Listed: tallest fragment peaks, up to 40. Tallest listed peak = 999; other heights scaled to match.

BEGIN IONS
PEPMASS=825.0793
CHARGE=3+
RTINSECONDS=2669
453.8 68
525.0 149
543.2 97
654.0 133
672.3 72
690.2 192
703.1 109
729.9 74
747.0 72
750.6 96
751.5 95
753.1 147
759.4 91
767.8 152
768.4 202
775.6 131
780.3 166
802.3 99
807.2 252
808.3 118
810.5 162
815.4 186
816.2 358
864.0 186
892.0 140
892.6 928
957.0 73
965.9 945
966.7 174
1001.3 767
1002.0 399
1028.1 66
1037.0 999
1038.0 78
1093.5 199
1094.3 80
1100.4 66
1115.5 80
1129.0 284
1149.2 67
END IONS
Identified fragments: [(543.2, "b6"), (672.3, "b7-H2O"), (690.2, "b7"), (753.1, "y20³⁺"), (864.0, "y14²⁺"), (892.6, "y15²⁺"), (957.0, "y16-H2O²⁺"), (965.9, "y16²⁺"), (1001.3, "y17²⁺"), (1028.1, "y18-H2O²⁺"), (1037.0, "y18²⁺"), (1093.5, "y19²⁺"), (1115.5, "b20²⁺"), (1129.0, "y20²⁺")]
Peptide: SEALAAFGSDEIYVEKYIQDPK
ID confidence: good
Modified residues: none; Calculated mass: 2472.2060 Da; Mass error: +4.1 ppm; Intensity explained: 58%; Cleavages seen: 8 of 21; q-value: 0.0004; Protein match: Pyruvate carboxylase (C8U37_10548, A0A2T5IMW3); Residues: 186-207; Observed mass: 2472.216 Da; Order not fixed by the main ion series: S1-E2, S9-D20, P21-K22

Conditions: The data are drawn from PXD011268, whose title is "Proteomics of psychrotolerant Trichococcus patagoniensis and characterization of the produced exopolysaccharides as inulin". Sample species: Trichococcus patagoniensis. Conditions of this sample: strain: DSM 18806T; material: cells; treatment: growth at 0 °C; extract: French press lysate, in-gel tryptic digest; fraction: gel slice b. The protein sample was treated with trypsin for digestion. Precursors were fragmented using CID; instrument: LTQ Orbitrap. Expect fragment mass errors of up to 0.5 m/z.